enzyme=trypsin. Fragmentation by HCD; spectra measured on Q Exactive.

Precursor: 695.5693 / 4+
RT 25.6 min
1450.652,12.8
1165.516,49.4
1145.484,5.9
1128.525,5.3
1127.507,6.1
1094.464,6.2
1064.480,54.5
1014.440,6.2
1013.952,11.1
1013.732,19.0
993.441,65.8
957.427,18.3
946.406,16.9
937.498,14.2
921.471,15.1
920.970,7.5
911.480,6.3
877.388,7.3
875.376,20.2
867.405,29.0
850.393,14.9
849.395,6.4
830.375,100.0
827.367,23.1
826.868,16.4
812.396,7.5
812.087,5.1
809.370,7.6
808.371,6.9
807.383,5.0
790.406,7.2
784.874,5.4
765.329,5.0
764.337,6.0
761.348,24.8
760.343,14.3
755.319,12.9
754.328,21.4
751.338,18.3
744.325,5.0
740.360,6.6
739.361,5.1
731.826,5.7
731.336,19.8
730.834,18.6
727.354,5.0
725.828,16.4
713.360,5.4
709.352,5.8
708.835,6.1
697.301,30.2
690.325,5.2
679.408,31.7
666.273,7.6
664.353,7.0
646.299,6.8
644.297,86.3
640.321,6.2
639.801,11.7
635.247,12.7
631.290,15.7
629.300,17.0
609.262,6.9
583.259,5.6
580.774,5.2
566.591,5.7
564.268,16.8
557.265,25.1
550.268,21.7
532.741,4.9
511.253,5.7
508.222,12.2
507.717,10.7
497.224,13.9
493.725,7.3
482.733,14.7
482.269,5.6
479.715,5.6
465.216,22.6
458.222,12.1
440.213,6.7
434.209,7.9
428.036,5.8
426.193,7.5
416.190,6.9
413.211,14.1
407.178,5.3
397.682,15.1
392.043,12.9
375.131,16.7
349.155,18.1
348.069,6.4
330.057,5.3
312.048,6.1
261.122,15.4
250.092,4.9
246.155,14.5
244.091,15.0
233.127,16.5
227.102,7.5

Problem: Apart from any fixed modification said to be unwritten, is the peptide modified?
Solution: No, none to report.

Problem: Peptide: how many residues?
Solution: Number of residues: 25.

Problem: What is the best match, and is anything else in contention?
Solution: IGPGQHYNPYMAGDLTAYWSGSHEK
ID confidence: high

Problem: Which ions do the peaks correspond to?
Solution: {"413.211": "y3", "557.265": "y5", "644.297": "y6", "830.375": "y7", "993.441": "y8", "497.224": "y8++", "1064.480": "y9", "532.741": "y9++", "1165.516": "y10", "583.259": "y10++", "639.801": "y11++", "465.216": "y12+++", "1450.652": "y13", "725.828": "y13++", "761.348": "y14++", "826.868": "y15++", "1013.952": "y18++", "867.405": "b8", "434.209": "b8++", "482.733": "b9++", "1127.507": "b10", "564.268": "b10++", "407.178": "y7-NH3++", "631.290": "y11-NH3++", "849.395": "b8-H2O", "233.127": "internal-PY-CO", "244.091": "internal-AGD", "261.122": "internal-PY", "375.131": "internal-MAGD", "635.247": "internal-PYMAGD", "697.301": "internal-PGQHYN", "827.367": "y15++ isotope"}